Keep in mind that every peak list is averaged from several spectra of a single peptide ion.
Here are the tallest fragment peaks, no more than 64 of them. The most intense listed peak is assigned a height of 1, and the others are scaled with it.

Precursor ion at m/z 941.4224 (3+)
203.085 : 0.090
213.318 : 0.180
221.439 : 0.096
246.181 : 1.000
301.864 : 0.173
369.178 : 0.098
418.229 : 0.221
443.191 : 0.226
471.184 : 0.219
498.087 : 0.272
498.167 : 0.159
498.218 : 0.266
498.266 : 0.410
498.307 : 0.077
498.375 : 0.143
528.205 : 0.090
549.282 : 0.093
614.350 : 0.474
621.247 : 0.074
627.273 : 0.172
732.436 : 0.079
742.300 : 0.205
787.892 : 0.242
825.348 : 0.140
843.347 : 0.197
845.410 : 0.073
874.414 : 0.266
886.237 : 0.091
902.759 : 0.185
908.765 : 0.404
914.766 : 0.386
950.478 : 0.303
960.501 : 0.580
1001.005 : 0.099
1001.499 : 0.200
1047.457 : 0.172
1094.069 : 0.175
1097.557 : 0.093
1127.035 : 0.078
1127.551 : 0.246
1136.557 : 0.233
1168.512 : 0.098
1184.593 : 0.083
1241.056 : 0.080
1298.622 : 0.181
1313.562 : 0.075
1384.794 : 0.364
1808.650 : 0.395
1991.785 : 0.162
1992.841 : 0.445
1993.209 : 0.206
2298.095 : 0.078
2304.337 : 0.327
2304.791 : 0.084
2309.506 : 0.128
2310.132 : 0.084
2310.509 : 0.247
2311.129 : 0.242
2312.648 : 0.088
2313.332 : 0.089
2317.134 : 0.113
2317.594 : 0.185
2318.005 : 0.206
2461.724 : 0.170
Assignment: MAMH(ph)GVDTPIDYLNSHGTSTPVGDVK (high, 99%)
PTMs: phosphorylation on H4; Calculated mass: 2821.2452 Da; Source protein: 3-oxoacyl-[acyl-carrier-protein] synthase 1 (fabB, P0A953); Protein's organism: Escherichia coli; Order not fixed by the main ion series: M1-A2, M3-H4, G5-D7, P9-I10, Y12-L13, G17-T20, P21-V22, G23-D24, V25-K26
Peak labels: 203.085 is b2; 246.181 is y2; 369.178 is int PVGD; 418.229 is y4; 549.282 is y11^2+; 614.350 is y6; 787.892 is y15^2+; 845.410 is y16^2+; 908.765 is p-H3PO4^3+; 950.478 is y18^2+; 960.501 is y10; 1001.005 is y19^2+; 1001.499 is y19^2+ iso1; 1097.557 is y11; 1127.551 is y22-H2O^2+; 1136.557 is y22^2+; 1184.593 is y12; 1298.622 is y13

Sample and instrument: The sample derives from Escherichia coli. How were the ions fragmented? By HCD.